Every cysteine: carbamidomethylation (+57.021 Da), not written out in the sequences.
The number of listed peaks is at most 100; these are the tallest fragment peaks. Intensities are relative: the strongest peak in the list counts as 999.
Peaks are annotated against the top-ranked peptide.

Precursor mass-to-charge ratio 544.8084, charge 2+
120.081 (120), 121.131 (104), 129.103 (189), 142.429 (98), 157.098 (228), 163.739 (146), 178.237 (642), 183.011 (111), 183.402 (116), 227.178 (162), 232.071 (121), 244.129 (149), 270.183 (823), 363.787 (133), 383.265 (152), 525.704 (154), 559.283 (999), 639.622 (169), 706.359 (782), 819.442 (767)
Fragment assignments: y5 at 559.283; y6 +F at 706.359; y7 +L at 819.442; b1 +(carb)-L at 157.098; b2 +L at 270.183; b3 +L at 383.265; a1 at 129.103; internal LL at 227.178; imm. F at 120.081
Peptide: (carb)-LLLFPEGTR
Reliability: 0.85
PTMs: carbamylation on the N-terminus
Monoisotopic mass: 1087.6026 Da
Intensity explained: 68%
Bond coverage: 4 of 8
Precursor neutral mass: 1087.602 Da

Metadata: The study covers Spodoptera frugiperda and Trichoplusia ni. Recorded for this sample: strain: High Five; material: cells; extract: tryptic peptides, high pH reversed-phase prefractionated; method: MaxQuant Andromeda peak list, HCD FTMS. Peptides were produced with trypsin as the protease. Fragment peaks have been charge-reduced to 1+ wherever their charge could be determined.